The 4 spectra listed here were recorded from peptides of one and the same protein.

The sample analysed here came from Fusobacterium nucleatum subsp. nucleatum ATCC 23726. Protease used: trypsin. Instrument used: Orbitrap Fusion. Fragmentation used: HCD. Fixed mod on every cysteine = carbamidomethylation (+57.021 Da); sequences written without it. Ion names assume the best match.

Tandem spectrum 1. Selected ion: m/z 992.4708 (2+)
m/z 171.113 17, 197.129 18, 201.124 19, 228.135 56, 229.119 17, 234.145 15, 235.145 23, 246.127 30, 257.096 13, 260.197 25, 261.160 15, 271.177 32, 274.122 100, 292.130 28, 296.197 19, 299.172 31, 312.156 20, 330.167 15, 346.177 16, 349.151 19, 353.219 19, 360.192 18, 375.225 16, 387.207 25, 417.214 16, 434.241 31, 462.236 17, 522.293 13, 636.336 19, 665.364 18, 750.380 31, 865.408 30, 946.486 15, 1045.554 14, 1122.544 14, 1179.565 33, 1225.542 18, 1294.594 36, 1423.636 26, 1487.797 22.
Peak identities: 260.20 y2, 375.23 y3, 522.29 y4, 636.34 y5, 750.38 y6, 865.41 y7, 1122.54 y10, 1179.57 y11, 1294.59 y12, 1423.64 y13, 171.11 b2, 228.14 b3, 299.17 b4, 462.24 b5, 271.18 a4, 434.24 a5, 292.13 internal GAY
Likeliest peptide: GLGAYVEN(deam)GGSIDNNFDIK [99%]

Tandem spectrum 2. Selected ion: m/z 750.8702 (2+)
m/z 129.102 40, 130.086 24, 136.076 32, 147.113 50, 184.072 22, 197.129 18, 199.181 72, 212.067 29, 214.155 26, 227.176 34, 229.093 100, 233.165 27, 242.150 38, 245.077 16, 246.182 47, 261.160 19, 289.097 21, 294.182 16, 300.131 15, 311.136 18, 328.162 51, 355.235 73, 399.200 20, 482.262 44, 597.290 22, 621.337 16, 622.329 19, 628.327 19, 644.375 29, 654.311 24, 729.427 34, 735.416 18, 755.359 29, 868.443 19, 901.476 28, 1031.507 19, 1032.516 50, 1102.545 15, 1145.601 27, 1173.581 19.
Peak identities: 147.11 y1, 294.18 y2, 482.26 y4, 597.29 y5, 654.31 y6, 755.36 y7, 868.44 y8, 1031.51 y9, 1102.55 y10, 1173.58 y11, 229.09 b2, 328.16 b3, 399.20 b4, 129.10 y1-H2O, 130.09 y1-NH3, 212.07 b2-NH3, 311.14 b3-NH3, 242.15 internal VAA, 136.08 Imm-Y
Likeliest peptide: NNVAAYITGN(deam)STFK [99%]

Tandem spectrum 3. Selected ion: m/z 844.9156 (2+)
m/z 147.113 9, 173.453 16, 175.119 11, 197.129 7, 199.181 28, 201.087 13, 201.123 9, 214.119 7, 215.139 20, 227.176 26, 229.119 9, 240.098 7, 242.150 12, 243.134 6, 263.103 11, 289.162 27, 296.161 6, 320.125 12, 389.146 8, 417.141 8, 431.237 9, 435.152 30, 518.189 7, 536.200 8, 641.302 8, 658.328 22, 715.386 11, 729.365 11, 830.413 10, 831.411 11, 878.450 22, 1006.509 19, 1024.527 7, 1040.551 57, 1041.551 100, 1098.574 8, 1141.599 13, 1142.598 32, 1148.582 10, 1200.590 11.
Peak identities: 175.12 y1, 289.16 y2, 658.33 y6, 729.37 y7, 830.41 y8, 1040.55 y10, 1141.60 y11, 320.13 b3, 435.15 b4, 641.30 y6-NH3, 417.14 b4-H2O
Likeliest peptide: N(deam)GFDITPLTAPTGNNR [98%]

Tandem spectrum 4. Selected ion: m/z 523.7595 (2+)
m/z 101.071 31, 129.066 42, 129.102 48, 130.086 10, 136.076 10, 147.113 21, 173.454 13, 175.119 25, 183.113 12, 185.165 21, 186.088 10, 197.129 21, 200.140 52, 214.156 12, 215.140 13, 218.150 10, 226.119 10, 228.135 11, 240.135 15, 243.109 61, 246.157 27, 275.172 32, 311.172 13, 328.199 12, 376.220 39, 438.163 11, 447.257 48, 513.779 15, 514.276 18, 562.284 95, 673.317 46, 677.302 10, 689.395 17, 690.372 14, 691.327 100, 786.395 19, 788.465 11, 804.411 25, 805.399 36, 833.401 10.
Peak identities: 147.11 y1, 218.15 y2, 275.17 y3, 376.22 y4, 447.26 y5, 562.28 y6, 691.33 y7, 804.41 y8, 129.07 b2, 243.11 b3, 129.10 y1-H2O, 130.09 y1-NH3, 200.14 y2-H2O, 673.32 y7-H2O, 786.40 y8-H2O, 101.07 a2, 186.09 internal AN, 228.14 internal NI
Likeliest peptide: GANIEN(deam)ATGAK [99%]

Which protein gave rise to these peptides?
Outer membrane autotransporter barrel domain protein (HMPREF0397_1639, D5REK4).